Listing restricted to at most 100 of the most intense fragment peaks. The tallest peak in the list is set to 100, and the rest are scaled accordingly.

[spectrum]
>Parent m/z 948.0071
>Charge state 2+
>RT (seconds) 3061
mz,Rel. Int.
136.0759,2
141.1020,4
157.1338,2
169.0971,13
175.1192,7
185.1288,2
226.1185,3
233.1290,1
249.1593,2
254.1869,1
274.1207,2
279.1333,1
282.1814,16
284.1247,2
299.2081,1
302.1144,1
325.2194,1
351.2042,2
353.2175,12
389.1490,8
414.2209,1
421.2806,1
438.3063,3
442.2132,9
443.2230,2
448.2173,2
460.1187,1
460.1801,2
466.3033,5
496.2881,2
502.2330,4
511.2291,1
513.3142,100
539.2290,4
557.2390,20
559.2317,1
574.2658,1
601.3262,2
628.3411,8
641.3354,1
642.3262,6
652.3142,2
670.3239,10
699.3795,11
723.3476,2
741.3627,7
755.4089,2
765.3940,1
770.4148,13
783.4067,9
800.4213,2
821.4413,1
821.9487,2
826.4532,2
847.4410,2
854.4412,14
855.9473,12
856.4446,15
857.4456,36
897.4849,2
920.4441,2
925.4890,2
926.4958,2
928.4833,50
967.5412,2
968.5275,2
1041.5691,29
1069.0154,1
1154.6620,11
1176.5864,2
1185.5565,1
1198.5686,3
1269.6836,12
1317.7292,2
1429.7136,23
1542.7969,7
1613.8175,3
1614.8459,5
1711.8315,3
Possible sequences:
#1 ALPALC(+57.02)DLLASAADPQIR - 0.99
PTMs: carbamidomethylation on C6 | Monoisotopic mass: 1893.9982 Da | Precursor error: +0.7 ppm | Matched intensity: 85% | Protein: Importin-4 (IPO4, Q8TEX9) | Taxon: Homo sapiens | Observed mass: 1894.000 Da | Order not shown by the fragments: A1-L2, P15-I17
Marked peaks:
m/z 141.1020: int(PA-CO)
m/z 157.1338: a2
m/z 169.0971: int(PA)
m/z 175.1192: y1
m/z 185.1288: b2
m/z 226.1185: int(PQ)
m/z 254.1869: a3
m/z 274.1207: int(LC(+57.02))
m/z 282.1814: b3
m/z 284.1247: int(ADP)
m/z 353.2175: b4
m/z 389.1490: int(LC(+57.02)D)
m/z 438.3063: a5
m/z 442.2132: int(PALC(+57.02))
m/z 466.3033: b5
m/z 496.2881: y4-NH3
m/z 502.2330: int(LC(+57.02)DL)
m/z 513.3142: y4
m/z 557.2390: int(PALC(+57.02)D)
m/z 628.3411: y5
m/z 670.3239: int(PALC(+57.02)DL)
m/z 699.3795: y6
m/z 723.3476: b7-H2O
m/z 741.3627: b7
m/z 770.4148: y7
m/z 826.4532: a8
m/z 847.4410: y16-NH3 2+
m/z 854.4412: b8
m/z 855.9473: y16 2+
m/z 856.4446: y16 2+ iso1
m/z 857.4456: y8
m/z 928.4833: y9
m/z 1041.5691: y10
m/z 1154.6620: y11
m/z 1269.6836: y12
m/z 1429.7136: y13
m/z 1542.7969: y14
m/z 1613.8175: y15

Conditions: Source species: Homo sapiens. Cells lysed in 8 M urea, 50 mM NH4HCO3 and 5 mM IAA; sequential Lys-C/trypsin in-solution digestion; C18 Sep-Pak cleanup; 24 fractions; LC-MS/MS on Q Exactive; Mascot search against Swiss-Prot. Which fragmentation method? HCD.